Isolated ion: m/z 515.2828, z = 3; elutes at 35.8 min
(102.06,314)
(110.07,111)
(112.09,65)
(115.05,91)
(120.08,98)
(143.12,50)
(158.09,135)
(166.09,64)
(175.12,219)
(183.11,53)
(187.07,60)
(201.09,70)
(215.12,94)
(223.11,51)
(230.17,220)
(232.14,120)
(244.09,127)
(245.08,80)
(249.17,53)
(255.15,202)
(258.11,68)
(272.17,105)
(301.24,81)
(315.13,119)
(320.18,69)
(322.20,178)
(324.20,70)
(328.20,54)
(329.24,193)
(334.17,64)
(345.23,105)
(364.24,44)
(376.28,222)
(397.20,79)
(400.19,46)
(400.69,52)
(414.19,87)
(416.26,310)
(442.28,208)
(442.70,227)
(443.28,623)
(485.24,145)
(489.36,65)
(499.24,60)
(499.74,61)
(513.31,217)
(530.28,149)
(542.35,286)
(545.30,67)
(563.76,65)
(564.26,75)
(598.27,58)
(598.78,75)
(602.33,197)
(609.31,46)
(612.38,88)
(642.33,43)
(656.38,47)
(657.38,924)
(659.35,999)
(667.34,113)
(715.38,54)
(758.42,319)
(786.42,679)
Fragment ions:
102.06,imm E
112.09,imm R-NH3
115.05,internal-GG
158.09,y1-NH3
175.12,y1
187.07,internal-GE
201.09,internal-EA
215.12,y2-NH3
230.17,tag ion
232.14,y2
244.09,internal-GGE
245.08,internal-DE
258.11,internal-GEA
301.24,a1
315.13,internal-GGEA
328.20,y3-NH3
329.24,b1
345.23,y3
416.26,y4
443.28,b2
542.35,b3
545.30,y5
602.33,y6
642.33,y7-NH3
657.38,b4
659.35,y7
758.42,y8
786.42,b5
Leading candidate: [TMT6plex]-VNVDEVGGEALGR 0.99
Mods: a TMT 6/10/11-plex tag on the N-terminus
Calculated monoisotopic mass: 1542.8205 Da
Precursor mass error: +3.9 ppm
Bond coverage: 12 of 12
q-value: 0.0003
Protein: Hemoglobin subunit beta (HBB, P68871)
Species: Homo sapiens
Neutral mass: 1542.827 Da
Probably mixed in: [TMT6plex]-GQDHC[Carbamidomethyl]GIESEVVAGIPR/4 at m/z 514.02, with y2 272.17, y4 442.28, y5 513.31, b3 530.28, y6 612.38, b4 667.34

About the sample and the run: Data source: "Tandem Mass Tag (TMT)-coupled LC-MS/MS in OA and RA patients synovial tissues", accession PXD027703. Organism: Homo sapiens. Sample details: run type: fraction series; material: synovial tissue; mixed groups: rheumatoid arthritis pools and osteoarthritis pools; extract: high pH reversed-phase peptide fraction. The protease used was trypsin. The mass spectrometer used was Q Exactive, with HCD as the fragmentation method.